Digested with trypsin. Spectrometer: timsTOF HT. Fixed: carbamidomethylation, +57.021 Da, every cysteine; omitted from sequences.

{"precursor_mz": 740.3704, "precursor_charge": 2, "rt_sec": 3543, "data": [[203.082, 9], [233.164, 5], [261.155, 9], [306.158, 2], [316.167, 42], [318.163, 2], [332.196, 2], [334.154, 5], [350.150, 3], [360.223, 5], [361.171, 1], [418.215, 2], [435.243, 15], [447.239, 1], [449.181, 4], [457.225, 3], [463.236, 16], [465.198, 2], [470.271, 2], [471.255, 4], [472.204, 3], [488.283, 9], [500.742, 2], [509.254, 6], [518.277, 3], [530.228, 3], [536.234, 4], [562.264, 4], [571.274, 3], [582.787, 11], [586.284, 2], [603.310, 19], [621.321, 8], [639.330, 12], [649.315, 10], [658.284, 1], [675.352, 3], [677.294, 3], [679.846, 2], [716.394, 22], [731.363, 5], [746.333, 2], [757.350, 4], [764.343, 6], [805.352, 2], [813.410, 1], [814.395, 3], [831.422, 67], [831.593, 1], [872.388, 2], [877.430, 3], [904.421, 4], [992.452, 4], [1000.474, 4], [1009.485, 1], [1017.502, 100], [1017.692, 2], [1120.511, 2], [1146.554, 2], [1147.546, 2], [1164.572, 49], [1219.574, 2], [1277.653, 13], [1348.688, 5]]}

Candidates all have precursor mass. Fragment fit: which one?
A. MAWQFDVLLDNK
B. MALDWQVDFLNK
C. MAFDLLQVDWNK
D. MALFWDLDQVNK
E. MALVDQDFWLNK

Option D: MALFWDLDQVNK. The counts of b and y ions that match are 6 for A, 9 for B, 9 for C, 22 for D and 9 for E.

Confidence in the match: secure
What each peak is: y2 = 261.155, y3 = 360.223, y4 = 488.283, y5 = 603.310, y6 = 716.394, y7 = 831.422, y8 = 1017.502, y8²⁺ = 509.254, y9 = 1164.572, y9²⁺ = 582.787, y10 = 1277.653, y10²⁺ = 639.330, y11 = 1348.688, b2 = 203.082, b3 = 316.167, b4 = 463.236, b5 = 649.315, b6 = 764.343, b7 = 877.430, b8 = 992.452, b9 = 1120.511, b10 = 1219.574, y4-H2O = 470.271, y4-NH3 = 471.255, y5-NH3 = 586.284, y7-H2O = 813.410, y7-NH3 = 814.395, y8-NH3 = 1000.474, y8-NH3²⁺ = 500.742, y9-H2O = 1146.554, y9-NH3 = 1147.546, b6-H2O = 746.333, a4 = 435.243, a5 = 621.321, parent-H2O²⁺ = 731.363, int. FW-CO = 306.158, int. ALF = 332.196, int. FW = 334.154, int. LFW = 447.239, int. FWD = 449.181, int. DLDQ = 472.204, int. ALFW = 518.277, int. WDLD = 530.228, int. LFWD = 562.264